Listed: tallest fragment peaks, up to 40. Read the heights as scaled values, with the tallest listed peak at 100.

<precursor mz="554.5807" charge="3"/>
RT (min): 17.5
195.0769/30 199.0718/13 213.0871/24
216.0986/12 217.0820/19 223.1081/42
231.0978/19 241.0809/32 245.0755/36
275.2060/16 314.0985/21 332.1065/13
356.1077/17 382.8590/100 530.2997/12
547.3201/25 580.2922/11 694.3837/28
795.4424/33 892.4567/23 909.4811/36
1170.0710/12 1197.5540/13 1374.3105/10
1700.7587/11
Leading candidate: EEDESYNTFNGTKK
Estimated confidence: good
Monoisotopic mass: 1660.7217 Da
Mass error: -0.8 ppm
Backbone bonds with an ion: 6 of 13
Assigned peaks:
195.0769/30(?) 199.0718/13(int. ES-18) 213.0871/24(?)
216.0986/12(int. NT) 217.0820/19(int. ES) 223.1081/42(?)
231.0978/19(a2) 241.0809/32(b2-18) 245.0755/36(int. ED)
275.2060/16(y2) 314.0985/21(int. DES-18) 332.1065/13(int. DES)
356.1077/17(b3-18) 382.8590/100(?) 530.2997/12(y5-17)
547.3201/25(y5) 580.2922/11(y10^2+) 694.3837/28(y6)
795.4424/33(y7) 892.4567/23(y8-17) 909.4811/36(y8)
1170.0710/12(?) 1197.5540/13(?) 1374.3105/10(?)
1700.7587/11(?)

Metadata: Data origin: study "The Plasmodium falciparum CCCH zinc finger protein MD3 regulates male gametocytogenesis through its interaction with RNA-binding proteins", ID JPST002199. Conditions of this sample: organism: Plasmodium falciparum. Proteins were subjected to digestion with trypsin. How were the ions fragmented? By HCD.